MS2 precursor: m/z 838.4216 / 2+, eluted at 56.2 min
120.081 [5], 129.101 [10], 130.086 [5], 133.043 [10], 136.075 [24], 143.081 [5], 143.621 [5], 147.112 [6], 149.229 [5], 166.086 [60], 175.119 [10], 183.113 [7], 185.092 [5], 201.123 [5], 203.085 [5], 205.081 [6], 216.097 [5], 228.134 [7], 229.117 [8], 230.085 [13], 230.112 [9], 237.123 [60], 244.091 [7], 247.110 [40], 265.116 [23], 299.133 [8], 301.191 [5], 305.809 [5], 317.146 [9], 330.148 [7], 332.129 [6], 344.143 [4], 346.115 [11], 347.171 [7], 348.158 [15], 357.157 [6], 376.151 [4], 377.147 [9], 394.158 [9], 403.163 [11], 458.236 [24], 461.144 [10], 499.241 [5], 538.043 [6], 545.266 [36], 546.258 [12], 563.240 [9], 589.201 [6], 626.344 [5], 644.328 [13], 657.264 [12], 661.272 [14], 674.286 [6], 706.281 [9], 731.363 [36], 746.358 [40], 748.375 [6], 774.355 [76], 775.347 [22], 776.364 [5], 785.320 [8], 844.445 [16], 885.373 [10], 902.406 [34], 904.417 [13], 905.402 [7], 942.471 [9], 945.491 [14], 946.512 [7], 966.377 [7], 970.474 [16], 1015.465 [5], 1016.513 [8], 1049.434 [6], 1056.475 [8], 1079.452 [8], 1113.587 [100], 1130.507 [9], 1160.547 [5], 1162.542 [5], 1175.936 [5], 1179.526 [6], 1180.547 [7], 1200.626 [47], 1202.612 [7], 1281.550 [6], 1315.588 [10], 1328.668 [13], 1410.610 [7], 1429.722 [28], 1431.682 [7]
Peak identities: 175.119 -> y1, 183.113 -> b2-CH4SO, 247.110 -> b2, 299.133 -> int TQS-H2O, 317.146 -> int TQS, 330.148 -> b3-H2O, 348.158 -> b3, 377.147 -> int M[Oxidation]TQ, 458.236 -> y4, 545.266 -> y5, 563.240 -> b5, 644.328 -> y6, 731.363 -> y7, 844.445 -> y8, 945.491 -> y9, 1015.465 -> b10-NH3, 1113.587 -> y11, 1200.626 -> y12, 1328.668 -> y13, 1429.722 -> y14
Leading candidate: VM[Oxidation]TQSPATLSVSPGER (confidence 0.99)
Theoretical neutral mass: 1674.8247 Da; Mass error: +2.4 ppm; Explained intensity: 36%; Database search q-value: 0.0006; Neutral mass: 1674.829 Da; Termini: one end was not made by the enzyme; Residues the ladder does not order: V1-M2, P6-A7, P13-E15

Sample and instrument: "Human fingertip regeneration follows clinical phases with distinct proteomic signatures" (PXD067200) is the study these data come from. The sample derives from Homo sapiens. Conditions of this sample: material: wound fluid; clinical group: fingertip amputation wound; treatment: silicone finger cap. Enzymatic digestion was performed using trypsin. Instrument used: Q Exactive HF.